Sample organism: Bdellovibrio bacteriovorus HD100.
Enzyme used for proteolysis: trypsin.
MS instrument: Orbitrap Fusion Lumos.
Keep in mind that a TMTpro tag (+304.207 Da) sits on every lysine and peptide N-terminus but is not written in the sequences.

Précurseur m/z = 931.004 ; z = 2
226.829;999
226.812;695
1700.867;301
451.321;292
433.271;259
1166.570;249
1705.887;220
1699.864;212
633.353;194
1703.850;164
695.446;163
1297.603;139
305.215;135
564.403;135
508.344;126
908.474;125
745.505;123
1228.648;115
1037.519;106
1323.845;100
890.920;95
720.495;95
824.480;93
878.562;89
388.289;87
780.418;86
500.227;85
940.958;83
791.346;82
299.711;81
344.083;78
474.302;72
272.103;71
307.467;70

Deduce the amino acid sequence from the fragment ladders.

A precursor at m/z 931.004 with charge 2+ means a neutral mass of 1859.993 Da.

For the y series, read from the C-terminus and start from water plus a proton (19.018):
y1 451.321: +432.303 = K(+304.21)
y2 564.403: +113.082 = L/I
y3 695.446: +131.043 = M
y4 824.480: +129.034 = E
y? 1228.648: +404.168 = residues left unassigned
Beyond the last y ion, up to the whole peptide (MH+): 632.35 = residues left unassigned

From a start of one proton (1.007), the b ions read from the N-terminal end:
b1 433.271: +432.264 = Q with the terminal +304.21
b3 633.353: +200.082 = a gap (could be A + E, in either order)
b4 780.418: +147.065 = F
b5 908.474: +128.056 = Q
b6 1037.519: +129.045 = E
b7 1166.570: +129.051 = E
b8 1297.603: +131.033 = M
MH+ less water exceeds the last b ion by 545.39, corresponding to a gap (could be K(+304.21) + L/I, in either order)

These steps get as far as Q[200.082 Da]FQEEMLK, leaving the gaps open. L is written for L/I.

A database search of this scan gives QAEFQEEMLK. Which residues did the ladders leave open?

- AE: calculated 200.080, observed 200.082
Calculated mass 1859.995 Da; observed 1859.993 Da.

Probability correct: 99%
Assigned peaks:
- 451.321: y1
- 564.403: y2
- 695.446: y3
- 824.480: y4
- 1228.648: y7
- 433.271: b1
- 633.353: b3
- 780.418: b4
- 908.474: b5
- 1037.519: b6
- 1166.570: b7
- 1297.603: b8
- 305.215: cleaved tag